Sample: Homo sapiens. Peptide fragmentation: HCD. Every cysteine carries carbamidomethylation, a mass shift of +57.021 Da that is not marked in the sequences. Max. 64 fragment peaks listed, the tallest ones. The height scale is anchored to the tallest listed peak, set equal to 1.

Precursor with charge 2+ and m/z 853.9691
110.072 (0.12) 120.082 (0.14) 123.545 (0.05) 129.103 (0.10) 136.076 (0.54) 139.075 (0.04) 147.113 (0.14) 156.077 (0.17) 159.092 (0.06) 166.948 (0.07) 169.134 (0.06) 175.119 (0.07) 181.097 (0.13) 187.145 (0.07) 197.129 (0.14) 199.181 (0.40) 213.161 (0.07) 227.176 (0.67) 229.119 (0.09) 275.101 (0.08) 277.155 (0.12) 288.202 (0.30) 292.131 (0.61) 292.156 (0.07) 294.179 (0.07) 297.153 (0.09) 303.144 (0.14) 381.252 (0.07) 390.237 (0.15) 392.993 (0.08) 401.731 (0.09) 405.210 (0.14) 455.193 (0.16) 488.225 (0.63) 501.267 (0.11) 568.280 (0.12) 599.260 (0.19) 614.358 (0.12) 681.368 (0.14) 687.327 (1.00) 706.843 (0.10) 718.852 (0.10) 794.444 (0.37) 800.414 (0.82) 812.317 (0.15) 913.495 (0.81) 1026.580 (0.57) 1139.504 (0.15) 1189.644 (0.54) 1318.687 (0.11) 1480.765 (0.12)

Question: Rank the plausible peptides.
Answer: ILYQYLLLAQGQFH [confident, 99%]

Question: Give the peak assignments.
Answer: 687.327 [y6] | 800.414 [y7] | 913.495 [y8] | 227.176 [b2] | 488.225 [y4] | 292.131 [internal-YQ] | 1026.580 [y9] | 1189.644 [y10] | 136.076 [Y immonium] | 199.181 [a2] | 794.444 [b6] | 599.260 [y5-17] | 156.077 [y1] | 455.193 [internal-YQY] | 390.237 [b3] | 120.082 [F immonium] | 681.368 [b5] | 303.144 [y2] | 277.155 [internal-LY] | 1480.765 [y12] | 110.072 [H immonium] | 568.280 [internal-LYQY] | 501.267 [b4-17]

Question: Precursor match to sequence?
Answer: The mass error is +2.6 ppm, as the calculated m/z is 853.9669.

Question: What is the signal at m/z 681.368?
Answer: Identity of m/z 681.368: b5 - the first 5 residues (ILYQY), charge 1+.

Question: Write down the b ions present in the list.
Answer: b2, b3, b5 and b6.